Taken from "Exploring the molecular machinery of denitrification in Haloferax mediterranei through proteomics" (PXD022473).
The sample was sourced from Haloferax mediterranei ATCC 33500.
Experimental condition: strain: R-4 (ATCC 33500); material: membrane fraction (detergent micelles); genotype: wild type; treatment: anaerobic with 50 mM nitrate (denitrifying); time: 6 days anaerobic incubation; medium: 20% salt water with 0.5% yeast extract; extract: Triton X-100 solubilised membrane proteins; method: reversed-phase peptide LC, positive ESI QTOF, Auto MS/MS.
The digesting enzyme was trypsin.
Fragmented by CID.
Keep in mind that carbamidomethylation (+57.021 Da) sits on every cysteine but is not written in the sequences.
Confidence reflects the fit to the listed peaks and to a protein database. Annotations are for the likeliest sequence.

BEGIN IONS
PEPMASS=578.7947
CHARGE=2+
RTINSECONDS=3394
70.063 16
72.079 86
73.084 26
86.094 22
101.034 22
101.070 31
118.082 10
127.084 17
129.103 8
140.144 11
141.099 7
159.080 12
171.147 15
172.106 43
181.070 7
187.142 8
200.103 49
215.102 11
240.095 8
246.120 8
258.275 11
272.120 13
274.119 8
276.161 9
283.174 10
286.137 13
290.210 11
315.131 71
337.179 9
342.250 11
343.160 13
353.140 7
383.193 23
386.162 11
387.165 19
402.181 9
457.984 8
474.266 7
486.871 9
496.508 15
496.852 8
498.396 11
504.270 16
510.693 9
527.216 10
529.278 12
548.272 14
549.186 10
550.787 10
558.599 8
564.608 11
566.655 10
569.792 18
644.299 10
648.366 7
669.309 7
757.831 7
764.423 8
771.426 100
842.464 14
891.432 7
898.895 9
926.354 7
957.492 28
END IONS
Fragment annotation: 276.161 y2 +EK; 504.270 y4 +DL; 771.426 y7 +PGI; 842.464 y8 +A; 957.492 y9 +D; 101.034 b1 +[Carbamyl]-G; 200.103 b2 +V; 315.131 b3 +D; 386.162 b4 +A; 129.103 y1-H2O; 172.106 a2; 569.792 precursor-H2O++; 215.102 int(VD); 383.193 int(VDAP); 70.063 imm P; 72.079 imm V; 86.094 imm L/I
Peptide call: [Carbamyl]-GVDAPGIDLEK
ID confidence: 0.80
Competing matches: none close
Precursor neutral mass: 1155.575 Da